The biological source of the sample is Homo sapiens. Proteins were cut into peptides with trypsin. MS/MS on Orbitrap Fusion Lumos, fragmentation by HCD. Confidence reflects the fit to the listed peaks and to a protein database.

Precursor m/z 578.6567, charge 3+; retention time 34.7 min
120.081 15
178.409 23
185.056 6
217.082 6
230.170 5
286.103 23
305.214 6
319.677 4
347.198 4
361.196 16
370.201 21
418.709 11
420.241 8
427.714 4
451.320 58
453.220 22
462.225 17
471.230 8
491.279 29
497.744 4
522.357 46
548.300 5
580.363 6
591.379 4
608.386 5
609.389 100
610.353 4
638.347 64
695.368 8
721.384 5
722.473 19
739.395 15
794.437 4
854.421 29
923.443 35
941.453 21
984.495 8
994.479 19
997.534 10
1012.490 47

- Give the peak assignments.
  120.081	immonium F
217.082	TD internal
305.214	tag ion
420.241	b1
451.320	y1
491.279	b2
522.357	y2
591.379	y3-H2O
609.389	y3
610.353	a3
638.347	b3
721.384	b4-H2O
722.473	y4
739.395	b4
854.421	b5
923.443	b6-H2O
941.453	b6
984.495	a7
994.479	b7-H2O
1012.490	b7

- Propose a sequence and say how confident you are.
  (tmtpro)-DAFTDSAISAK(tmtpro) (0.99)

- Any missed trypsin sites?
  None were missed.

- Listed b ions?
  b1, b2, b3, b4, b5, b6 and b7.

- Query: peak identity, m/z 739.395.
  The annotation at m/z 739.395 is b4, which stands for the first 4 residues (DAFT), charge 1+.